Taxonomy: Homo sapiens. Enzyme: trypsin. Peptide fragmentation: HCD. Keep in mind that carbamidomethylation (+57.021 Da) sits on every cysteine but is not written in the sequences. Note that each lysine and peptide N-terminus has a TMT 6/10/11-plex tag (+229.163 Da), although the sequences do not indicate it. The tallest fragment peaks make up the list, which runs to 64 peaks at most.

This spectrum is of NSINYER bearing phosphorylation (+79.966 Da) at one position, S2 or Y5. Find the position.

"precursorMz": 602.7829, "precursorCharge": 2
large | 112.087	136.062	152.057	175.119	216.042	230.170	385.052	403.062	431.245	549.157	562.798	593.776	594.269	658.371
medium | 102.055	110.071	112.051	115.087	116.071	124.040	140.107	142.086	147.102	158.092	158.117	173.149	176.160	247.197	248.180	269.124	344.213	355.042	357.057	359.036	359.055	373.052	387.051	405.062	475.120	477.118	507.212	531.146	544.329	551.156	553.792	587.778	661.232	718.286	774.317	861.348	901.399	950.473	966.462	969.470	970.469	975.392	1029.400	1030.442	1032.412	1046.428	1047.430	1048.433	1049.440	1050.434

Localized to Y5: NSINY[Phospho]ER. Localization to Y5 is in line with b2 at 431.245, b3 at 544.329 and b4 at 658.371; localization to S2 is not.

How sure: confident, 99%
Fragment annotation: imm(E) = 102.06; imm(R-NH3) = 112.09; y1-NH3 = 158.09; y1 = 175.12; imm(Y(ph)) = 216.04; intact tag = 230.17; b1 = 344.21; b2 = 431.25; b3 = 544.33; p-H3PO4++ = 553.79; p-H2O++ = 593.78; p-NH3++ = 594.27; b4 = 658.37; y4 = 661.23; y5 = 774.32; y6 = 861.35; b5 = 901.40; b6 = 1030.44